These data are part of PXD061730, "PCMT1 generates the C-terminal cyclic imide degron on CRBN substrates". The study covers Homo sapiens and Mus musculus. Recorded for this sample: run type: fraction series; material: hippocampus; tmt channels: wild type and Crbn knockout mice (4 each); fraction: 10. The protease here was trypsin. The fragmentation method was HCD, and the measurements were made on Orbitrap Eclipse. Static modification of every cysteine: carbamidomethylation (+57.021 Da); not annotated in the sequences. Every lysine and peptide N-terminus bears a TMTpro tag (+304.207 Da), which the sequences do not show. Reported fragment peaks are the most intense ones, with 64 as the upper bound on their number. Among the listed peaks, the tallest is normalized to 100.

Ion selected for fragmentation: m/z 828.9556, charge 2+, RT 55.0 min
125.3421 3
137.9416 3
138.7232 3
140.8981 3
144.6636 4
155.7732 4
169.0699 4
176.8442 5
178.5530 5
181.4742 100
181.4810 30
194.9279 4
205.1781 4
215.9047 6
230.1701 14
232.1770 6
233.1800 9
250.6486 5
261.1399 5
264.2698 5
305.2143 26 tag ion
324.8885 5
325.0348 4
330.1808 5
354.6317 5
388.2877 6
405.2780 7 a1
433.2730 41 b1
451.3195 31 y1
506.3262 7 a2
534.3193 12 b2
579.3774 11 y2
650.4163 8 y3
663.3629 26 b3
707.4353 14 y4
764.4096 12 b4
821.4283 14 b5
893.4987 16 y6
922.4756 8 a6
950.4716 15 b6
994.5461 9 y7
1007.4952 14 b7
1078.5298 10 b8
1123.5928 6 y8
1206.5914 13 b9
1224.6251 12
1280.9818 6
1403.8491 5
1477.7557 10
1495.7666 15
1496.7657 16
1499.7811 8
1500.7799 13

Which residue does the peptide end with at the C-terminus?
Lysine [K].

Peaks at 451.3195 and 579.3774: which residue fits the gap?
The spacing comes out at 128.0579. That corresponds to glutamine (Q), residue mass 128.0586.

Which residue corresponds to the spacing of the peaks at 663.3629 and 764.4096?
The interval measures 101.0467 and matches threonine (T), residue mass 101.0477.

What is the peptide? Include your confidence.
QTETGEGAQK (near certain)

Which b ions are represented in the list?
b1, b2, b3, b4, b5, b6, b7, b8 and b9.

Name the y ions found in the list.
y1, y2, y3, y4, y6, y7 and y8.

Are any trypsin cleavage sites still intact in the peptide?
There are none.